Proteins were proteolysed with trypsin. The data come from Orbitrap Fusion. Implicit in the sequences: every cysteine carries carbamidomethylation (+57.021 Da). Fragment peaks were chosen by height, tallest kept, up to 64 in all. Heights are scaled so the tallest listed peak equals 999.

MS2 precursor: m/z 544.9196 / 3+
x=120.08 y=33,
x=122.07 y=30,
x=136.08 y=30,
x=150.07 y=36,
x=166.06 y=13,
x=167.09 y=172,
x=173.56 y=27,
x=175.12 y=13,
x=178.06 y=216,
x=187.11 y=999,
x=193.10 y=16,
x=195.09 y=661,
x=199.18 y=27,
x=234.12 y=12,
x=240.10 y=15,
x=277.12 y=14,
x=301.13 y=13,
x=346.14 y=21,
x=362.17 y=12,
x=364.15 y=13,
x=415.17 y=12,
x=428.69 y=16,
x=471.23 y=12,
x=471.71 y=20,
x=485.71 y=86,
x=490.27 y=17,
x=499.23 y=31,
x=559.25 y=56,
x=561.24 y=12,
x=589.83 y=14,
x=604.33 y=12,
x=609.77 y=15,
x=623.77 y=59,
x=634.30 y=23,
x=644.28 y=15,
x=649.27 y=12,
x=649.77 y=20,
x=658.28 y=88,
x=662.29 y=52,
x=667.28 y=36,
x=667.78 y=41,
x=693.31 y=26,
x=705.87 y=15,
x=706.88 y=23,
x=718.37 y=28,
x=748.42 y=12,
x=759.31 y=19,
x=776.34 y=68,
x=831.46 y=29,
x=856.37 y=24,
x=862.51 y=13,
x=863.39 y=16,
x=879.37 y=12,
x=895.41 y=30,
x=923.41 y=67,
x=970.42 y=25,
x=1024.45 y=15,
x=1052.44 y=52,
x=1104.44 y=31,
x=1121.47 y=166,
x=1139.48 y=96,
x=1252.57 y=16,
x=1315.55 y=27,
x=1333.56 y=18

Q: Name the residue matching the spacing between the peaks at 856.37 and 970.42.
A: The gap amounts to 114.05; the matching residue is asparagine (N) at residue mass 114.04.

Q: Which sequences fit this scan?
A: GHPYTHYNFESLPA
Confidence: 0.99

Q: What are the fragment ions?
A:
187.11 → y2
195.09 → b2
167.09 → a2
658.28 → b11-18(2+)
485.71 → b8(2+)
776.34 → internal-PYTHYN
923.41 → y8-17
623.77 → b10(2+)
559.25 → b9(2+)
662.29 → internal-PYTHY
667.78 → b11(2+) iso1
667.28 → b11(2+)
120.08 → imm F
499.23 → internal-HPYT
136.08 → imm Y
1315.55 → b11-18
693.31 → b6
970.42 → b8
856.37 → b7
346.14 → internal-FES-18
1333.56 → b11
428.69 → b7(2+)
277.12 → internal-FE
301.13 → internal-HY
364.15 → internal-FES
415.17 → internal-HYN
362.17 → internal-PYT

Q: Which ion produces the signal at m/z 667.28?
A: The ion at m/z 667.28 is b11(2+), corresponding to the first 11 residues (GHPYTHYNFES), charge 2+.

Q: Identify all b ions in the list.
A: b2, b6, b7, b8, b9, b10 and b11.